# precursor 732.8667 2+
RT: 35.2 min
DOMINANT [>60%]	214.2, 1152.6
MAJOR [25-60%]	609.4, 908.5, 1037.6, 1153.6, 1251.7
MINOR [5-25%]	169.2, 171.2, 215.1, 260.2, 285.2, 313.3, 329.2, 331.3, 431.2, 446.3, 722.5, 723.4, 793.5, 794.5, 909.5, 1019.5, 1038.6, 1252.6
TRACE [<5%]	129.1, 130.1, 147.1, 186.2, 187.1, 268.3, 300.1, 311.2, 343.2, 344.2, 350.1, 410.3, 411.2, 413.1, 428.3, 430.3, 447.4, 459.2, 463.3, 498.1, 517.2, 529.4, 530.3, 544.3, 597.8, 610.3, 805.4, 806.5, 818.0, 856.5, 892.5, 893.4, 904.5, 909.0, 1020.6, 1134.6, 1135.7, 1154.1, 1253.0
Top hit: GGVVDEDALYDALK - 0.99
Modified residues: none
Mass error: +3.0 ppm
Cleavages seen: 11 of 13
Protein: D-isomer specific 2-hydroxyacid dehydrogenase NAD-binding (Nmar_1258, A9A1H5)
Taxon: Nitrosopumilus maritimus
Order not shown by the fragments: G1-V3
Annotation: 1152.6 y_10, 214.2 b_3, 1153.6 y_10 isotope, 1251.7 y_11, 1037.6 y_9, 908.5 y_8, 609.4 y_5, 793.5 y_7, 285.2 a_4, 722.5 y_6, 1252.6 y_11 isotope, 1038.6 y_9 isotope, 446.3 y_4, 313.3 b_4, 794.5 y_7 isotope, 331.3 y_3, 723.4 y_6 isotope, 260.2 y_2, 147.1 y_1, 186.2 a_3, 610.3 y_5 isotope, 529.4 a_6, 410.3 b_5-H2O, 130.1 y_1-NH3, 129.1 y_1-H2O, 856.5 b_9, 447.4 y_4 isotope

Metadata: The sample was sourced from Nitrosopumilus maritimus SCM1. Sample conditions: strain: SCM1; material: whole cells; medium: trace metal clean medium with 1 mM ammonia. Digestion protease: trypsin. The data come from Orbitrap Fusion. Fragment tolerance: 0.5 m/z.